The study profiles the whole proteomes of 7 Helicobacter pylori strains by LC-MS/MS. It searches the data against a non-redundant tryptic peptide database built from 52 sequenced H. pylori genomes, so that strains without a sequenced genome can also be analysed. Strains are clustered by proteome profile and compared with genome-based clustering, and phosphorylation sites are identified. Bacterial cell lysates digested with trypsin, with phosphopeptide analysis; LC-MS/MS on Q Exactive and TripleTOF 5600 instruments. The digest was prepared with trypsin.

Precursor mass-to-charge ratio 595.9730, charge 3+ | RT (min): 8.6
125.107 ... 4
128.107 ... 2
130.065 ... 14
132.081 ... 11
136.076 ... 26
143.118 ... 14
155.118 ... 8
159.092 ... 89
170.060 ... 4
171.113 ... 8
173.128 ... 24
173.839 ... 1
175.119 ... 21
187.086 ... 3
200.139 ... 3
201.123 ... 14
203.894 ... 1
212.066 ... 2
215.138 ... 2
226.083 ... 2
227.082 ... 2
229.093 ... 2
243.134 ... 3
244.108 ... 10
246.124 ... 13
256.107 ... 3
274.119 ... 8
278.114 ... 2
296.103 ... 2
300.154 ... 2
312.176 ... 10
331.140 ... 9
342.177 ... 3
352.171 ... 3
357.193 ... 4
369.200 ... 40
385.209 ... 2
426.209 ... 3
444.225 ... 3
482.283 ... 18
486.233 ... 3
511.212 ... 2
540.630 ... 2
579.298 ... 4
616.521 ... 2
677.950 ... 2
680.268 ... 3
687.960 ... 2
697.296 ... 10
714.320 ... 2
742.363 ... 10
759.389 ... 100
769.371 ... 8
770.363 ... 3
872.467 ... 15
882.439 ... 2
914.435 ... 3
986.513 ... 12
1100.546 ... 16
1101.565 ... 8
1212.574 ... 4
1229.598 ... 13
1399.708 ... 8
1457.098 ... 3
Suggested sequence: LSWGLENNIYNLGHR
Match confidence: 99%
Other contenders: none
Modifications: none | Explained intensity: 83% | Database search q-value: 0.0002 | From protein: Formamidase (amiF, O25836) | Protein positions: 268-282 | Species: Helicobacter pylori | Residues whose order the peaks leave open: L1-S2, Y10-N11
Assigned peaks:
125.107 ... 4 [none]
128.107 ... 2 [none]
130.065 ... 14 [none]
132.081 ... 11 [none]
136.076 ... 26 [Imm-Y]
143.118 ... 14 [int. GL-CO]
155.118 ... 8 [none]
159.092 ... 89 [Imm-W]
170.060 ... 4 [none]
171.113 ... 8 [int. GL]
173.128 ... 24 [a2]
173.839 ... 1 [none]
175.119 ... 21 [y1]
187.086 ... 3 [none]
200.139 ... 3 [none]
201.123 ... 14 [b2]
203.894 ... 1 [none]
212.066 ... 2 [none]
215.138 ... 2 [int. LE-CO]
226.083 ... 2 [none]
227.082 ... 2 [none]
229.093 ... 2 [int. NN]
243.134 ... 3 [int. LE]
244.108 ... 10 [int. WG]
246.124 ... 13 [int. SW-CO]
256.107 ... 3 [int. SW-H2O]
274.119 ... 8 [int. SW]
278.114 ... 2 [int. YN]
296.103 ... 2 [none]
300.154 ... 2 [int. GLE]
312.176 ... 10 [y2]
331.140 ... 9 [int. SWG]
342.177 ... 3 [int. NNI]
352.171 ... 3 [y3-NH3]
357.193 ... 4 [int. WGL]
369.200 ... 40 [y3]
385.209 ... 2 [none]
426.209 ... 3 [b4-H2O]
444.225 ... 3 [b4]
482.283 ... 18 [y4]
486.233 ... 3 [int. WGLE]
511.212 ... 2 [none]
540.630 ... 2 [none]
579.298 ... 4 [y5-NH3]
616.521 ... 2 [none]
677.950 ... 2 [none]
680.268 ... 3 [none]
687.960 ... 2 [none]
697.296 ... 10 [none]
714.320 ... 2 [none]
742.363 ... 10 [y6-NH3]
759.389 ... 100 [y6]
769.371 ... 8 [none]
770.363 ... 3 [none]
872.467 ... 15 [y7]
882.439 ... 2 [none]
914.435 ... 3 [b8]
986.513 ... 12 [y8]
1100.546 ... 16 [y9]
1101.565 ... 8 [y9 iso1]
1212.574 ... 4 [y10-NH3]
1229.598 ... 13 [y10]
1399.708 ... 8 [y12]
1457.098 ... 3 [none]